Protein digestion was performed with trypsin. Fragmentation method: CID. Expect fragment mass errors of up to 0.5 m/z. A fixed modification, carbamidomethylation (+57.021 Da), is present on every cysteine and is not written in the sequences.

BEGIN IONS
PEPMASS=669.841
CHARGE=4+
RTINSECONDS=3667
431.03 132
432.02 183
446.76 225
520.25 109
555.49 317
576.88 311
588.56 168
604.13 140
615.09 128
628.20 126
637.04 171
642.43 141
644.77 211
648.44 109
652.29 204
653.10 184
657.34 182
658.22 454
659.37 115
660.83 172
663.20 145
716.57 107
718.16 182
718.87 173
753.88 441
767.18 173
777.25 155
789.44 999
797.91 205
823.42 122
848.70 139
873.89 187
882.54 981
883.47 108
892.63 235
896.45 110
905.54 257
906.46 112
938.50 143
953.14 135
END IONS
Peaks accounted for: 642.43 (y6) | 716.57 (y13 2+) | 797.91 (y14 2+ +Y) | 848.70 (y15 2+ +T) | 905.54 (y16 2+ +N) | 767.18 (b7) | 892.63 (y8 or b16 2+)
Interpretation: HAMNLEAVNTYEGTHDIHALILGR as its M+1 isotope - 45% / another sequence or form - 55%
Neutral mass: 2675.335 Da (M+1 peak)